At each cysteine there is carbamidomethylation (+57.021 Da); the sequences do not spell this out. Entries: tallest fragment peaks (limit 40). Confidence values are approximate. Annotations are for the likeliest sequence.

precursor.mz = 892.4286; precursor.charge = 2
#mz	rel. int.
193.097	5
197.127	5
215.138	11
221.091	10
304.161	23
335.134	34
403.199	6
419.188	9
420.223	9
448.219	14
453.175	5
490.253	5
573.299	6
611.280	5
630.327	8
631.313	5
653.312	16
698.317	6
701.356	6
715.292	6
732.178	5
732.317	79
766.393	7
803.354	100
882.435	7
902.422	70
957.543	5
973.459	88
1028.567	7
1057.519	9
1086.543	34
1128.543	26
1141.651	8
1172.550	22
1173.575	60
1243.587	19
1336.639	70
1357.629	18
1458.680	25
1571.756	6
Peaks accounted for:
| m/z | ion |
|---|---|
| 193.097 | a2 |
| 221.091 | b2 |
| 304.161 | y2 |
| 335.134 | b3 |
| 419.188 | y3 |
| 420.223 | a4 |
| 448.219 | b4 |
| 611.280 | b5 |
| 698.317 | b6 |
| 715.292 | y6-NH3 |
| 732.317 | y6 |
| 803.354 | y7 |
| 882.435 | b8 |
| 902.422 | y8 |
| 973.459 | y9 |
| 1086.543 | y10 |
| 1173.575 | y11 |
| 1336.639 | y12 |
Peptide candidates:
  GYNIYSLAVAPTDDER - secure, 99%
Modifications: none
Molecular formula: C78H118N20O28
Monoisotopic mass: 1782.8424 Da
Error: +0.1 ppm
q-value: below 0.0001
Observed mass: 1782.843 Da
Residues whose order the peaks leave open: G1-Y2, P11-D13, E15-R16

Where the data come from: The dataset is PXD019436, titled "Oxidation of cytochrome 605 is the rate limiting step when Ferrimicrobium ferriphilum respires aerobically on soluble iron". Species sampled: Ferrimicrobium acidiphilum DSM 19497. Sample details: strain: DSM 19497; material: cells. Digestion: trypsin. Fragment spectra were generated by HCD and measured on Orbitrap Fusion.